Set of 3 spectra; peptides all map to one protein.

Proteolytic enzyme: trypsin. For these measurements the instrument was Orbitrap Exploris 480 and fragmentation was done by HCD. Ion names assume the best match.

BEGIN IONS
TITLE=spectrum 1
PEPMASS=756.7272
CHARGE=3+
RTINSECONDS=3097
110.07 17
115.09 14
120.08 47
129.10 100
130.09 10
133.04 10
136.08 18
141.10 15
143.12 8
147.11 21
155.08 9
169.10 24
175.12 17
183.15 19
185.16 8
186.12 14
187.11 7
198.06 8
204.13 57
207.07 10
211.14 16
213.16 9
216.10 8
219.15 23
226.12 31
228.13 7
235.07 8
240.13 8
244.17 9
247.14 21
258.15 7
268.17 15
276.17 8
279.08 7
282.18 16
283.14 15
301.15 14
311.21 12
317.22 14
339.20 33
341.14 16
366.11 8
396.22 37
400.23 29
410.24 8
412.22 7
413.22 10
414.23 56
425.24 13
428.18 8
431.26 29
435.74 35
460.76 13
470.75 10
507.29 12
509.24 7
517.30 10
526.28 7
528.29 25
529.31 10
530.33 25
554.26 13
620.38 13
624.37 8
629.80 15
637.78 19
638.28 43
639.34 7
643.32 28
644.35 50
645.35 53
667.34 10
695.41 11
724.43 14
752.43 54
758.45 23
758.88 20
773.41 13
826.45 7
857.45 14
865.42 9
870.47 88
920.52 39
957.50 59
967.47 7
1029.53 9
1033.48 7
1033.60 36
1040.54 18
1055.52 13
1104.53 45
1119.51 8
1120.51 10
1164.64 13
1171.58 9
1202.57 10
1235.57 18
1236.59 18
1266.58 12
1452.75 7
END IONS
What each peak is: 147.11 -> y1 | 204.13 -> y2 | 317.22 -> y3 | 431.26 -> y4 | 530.33 -> y5 | 645.35 -> y6 | 773.41 -> y7 | 870.47 -> y8 | 435.74 -> y8++ | 957.50 -> y9 | 1104.53 -> y10 | 1235.57 -> y11 | 758.88 -> y14++ | 301.15 -> b3 | 414.23 -> b4 | 624.37 -> b6 | 752.43 -> b8 | 425.24 -> b9++ | 920.52 -> b10 | 460.76 -> b10++ | 1033.60 -> b11 | 517.30 -> b11++ | 1164.64 -> b12 | 129.10 -> y1-H2O | 130.09 -> y1-NH3 | 186.12 -> y2-H2O | 187.11 -> y2-NH3 | 1040.54 -> y10-CH4SO | 1171.58 -> y11-CH4SO | 1452.75 -> y14-CH4SO | 283.14 -> b3-H2O | 396.22 -> b4-H2O | 247.14 -> b5-H2O++ | 967.47 -> b19-H2O++ | 724.43 -> a8 | 141.10 -> int(AP-CO) | 169.10 -> int(AP) | 183.15 -> int(LP-CO) | 211.14 -> int(LP) | 226.12 -> int(PQ) | 228.13 -> int(NI) | 235.07 -> int(M[+15.9949]S) | 240.13 -> int(APA) | 268.17 -> int(PLG) | 279.08 -> int(MM[+15.9949]) | 282.18 -> int(PAL) | 339.20 -> int(PLGA) | 341.14 -> int(PQD) | 366.11 -> int(MM[+15.9949]S) | 413.22 -> int(PALM) | 428.18 -> int(SPQD) | 507.29 -> int(PLGAPA) | 554.26 -> int(PQDVN) | 667.34 -> int(PQDVNI)
Proposed peptides:
* GDKLPLGAPALMM[+15.9949]SPQDVNIGK: 99%

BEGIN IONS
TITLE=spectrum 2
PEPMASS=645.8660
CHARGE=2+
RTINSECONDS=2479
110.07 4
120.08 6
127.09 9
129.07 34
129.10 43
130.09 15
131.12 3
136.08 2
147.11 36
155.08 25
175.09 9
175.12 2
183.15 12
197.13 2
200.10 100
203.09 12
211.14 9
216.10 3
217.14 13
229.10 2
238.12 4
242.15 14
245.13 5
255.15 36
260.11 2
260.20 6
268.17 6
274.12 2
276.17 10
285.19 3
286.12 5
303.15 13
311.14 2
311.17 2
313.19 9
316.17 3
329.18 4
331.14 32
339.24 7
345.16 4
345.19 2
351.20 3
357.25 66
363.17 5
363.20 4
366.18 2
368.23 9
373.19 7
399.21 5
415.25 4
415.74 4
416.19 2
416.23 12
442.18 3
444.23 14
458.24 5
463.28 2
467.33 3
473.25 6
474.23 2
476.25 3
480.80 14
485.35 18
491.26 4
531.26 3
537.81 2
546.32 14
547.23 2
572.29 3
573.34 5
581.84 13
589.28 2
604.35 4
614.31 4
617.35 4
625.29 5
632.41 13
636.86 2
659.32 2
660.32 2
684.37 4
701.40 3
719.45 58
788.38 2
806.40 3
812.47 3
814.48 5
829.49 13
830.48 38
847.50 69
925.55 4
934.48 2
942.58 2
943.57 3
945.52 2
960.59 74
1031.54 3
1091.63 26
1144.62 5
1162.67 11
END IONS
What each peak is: 147.11 -> y1 | 260.20 -> y2 | 357.25 -> y3 | 485.35 -> y4 | 632.41 -> y5 | 719.45 -> y6 | 847.50 -> y7 | 960.59 -> y8 | 480.80 -> y8++ | 1091.63 -> y9 | 546.32 -> y9++ | 1162.67 -> y10 | 581.84 -> y10++ | 617.35 -> y11++ | 129.07 -> b2 | 200.10 -> b3 | 331.14 -> b4 | 444.23 -> b5 | 572.29 -> b6 | 659.32 -> b7 | 934.48 -> b9 | 1031.54 -> b10 | 1144.62 -> b11 | 129.10 -> y1-H2O | 130.09 -> y1-NH3 | 339.24 -> y3-H2O | 467.33 -> y4-H2O | 829.49 -> y7-H2O | 830.48 -> y7-NH3 | 415.25 -> y7-H2O++ | 415.74 -> y7-NH3++ | 942.58 -> y8-H2O | 943.57 -> y8-NH3 | 537.81 -> y9-NH3++ | 788.38 -> b8-H2O | 303.15 -> a4 | 416.23 -> a5 | 636.86 -> parent-H2O++ | 175.09 -> int(AM-CO) | 183.15 -> int(PI-CO) | 203.09 -> int(AM) | 211.14 -> int(PI) | 216.10 -> int(QS) | 217.14 -> int(ML-CO) | 242.15 -> int(LQ) | 245.13 -> int(ML) | 274.12 -> int(AAM) | 276.17 -> int(FK) | 311.17 -> int(LQS-H2O) | 316.17 -> int(AML) | 329.18 -> int(LQS) | 345.16 -> int(QSF-H2O) | 345.19 -> int(SFK-H2O) | 363.17 -> int(QSF) | 363.20 -> int(SFK) | 373.19 -> int(MLQ) | 476.25 -> int(LQSF) | 491.26 -> int(QSFK) | 120.08 -> F immonium
Proposed peptides:
* GAAMLQSFKPIK: 99%

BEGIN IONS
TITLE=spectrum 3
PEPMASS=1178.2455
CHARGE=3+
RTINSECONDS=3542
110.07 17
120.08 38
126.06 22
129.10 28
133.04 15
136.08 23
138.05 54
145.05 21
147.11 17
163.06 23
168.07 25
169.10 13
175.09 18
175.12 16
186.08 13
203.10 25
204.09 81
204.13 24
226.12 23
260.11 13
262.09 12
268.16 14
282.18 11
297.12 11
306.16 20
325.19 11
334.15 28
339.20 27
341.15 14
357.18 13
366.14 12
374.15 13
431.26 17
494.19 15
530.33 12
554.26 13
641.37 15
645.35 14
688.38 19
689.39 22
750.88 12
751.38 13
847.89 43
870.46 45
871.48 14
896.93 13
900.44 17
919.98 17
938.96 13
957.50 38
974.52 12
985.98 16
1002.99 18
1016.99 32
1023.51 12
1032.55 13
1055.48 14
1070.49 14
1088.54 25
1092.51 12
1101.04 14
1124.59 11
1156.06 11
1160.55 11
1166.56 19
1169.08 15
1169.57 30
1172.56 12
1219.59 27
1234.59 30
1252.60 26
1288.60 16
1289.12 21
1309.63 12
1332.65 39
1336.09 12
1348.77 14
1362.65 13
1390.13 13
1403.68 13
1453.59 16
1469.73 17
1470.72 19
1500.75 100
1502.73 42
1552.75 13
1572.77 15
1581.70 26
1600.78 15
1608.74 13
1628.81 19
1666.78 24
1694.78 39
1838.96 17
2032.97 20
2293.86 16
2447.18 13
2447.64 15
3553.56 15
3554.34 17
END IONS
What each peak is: 147.11 -> y1 | 204.13 -> y2 | 431.26 -> y4 | 530.33 -> y5 | 645.35 -> y6 | 870.46 -> y8 | 957.50 -> y9 | 1088.54 -> y10 | 1219.59 -> y11 | 1332.65 -> y12 | 1403.68 -> y13 | 1500.75 -> y14 | 750.88 -> y14++ | 1628.81 -> y16 | 1838.96 -> y18 | 919.98 -> y18++ | 1469.73 -> y27++ | 334.15 -> b2 | 494.19 -> b3 | 1453.59 -> b11 | 1581.70 -> b12 | 1694.78 -> b13 | 847.89 -> b13++ | 2032.97 -> b17 | 1016.99 -> b17++ | 1101.04 -> b19++ | 1288.60 -> b22++ | 1608.74 -> b28++ | 129.10 -> y1-H2O | 1092.51 -> b19-NH3++ | 306.16 -> a2 | 1666.78 -> a13 | 1172.56 -> parent-NH3+++ | 226.12 -> int(GAP) | 268.16 -> int(PLG) | 282.18 -> int(PAL) | 339.20 -> int(PLGA) | 341.15 -> int(PQD) | 554.26 -> int(PQDVN) | 120.08 -> F immonium | 133.04 -> C(cam) immonium | 751.38 -> y14++ iso1
Proposed peptides:
* FWC[+57.0215]TWQTDRGDKLPLGAPALMMSPQDVNIGK: 99%

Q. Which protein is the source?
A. BnaCnng34690D protein (BnaCnng34690D, A0A078J7H4, Brassica napus).

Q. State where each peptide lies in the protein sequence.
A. GAAMLQSFKPIK (35-46), FWCTWQTDRGDKLPLGAPALMMSPQDVNIGK (153-183), GDKLPLGAPALMMSPQDVNIGK (162-183).

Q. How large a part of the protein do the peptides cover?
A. 43/246 residues (17%).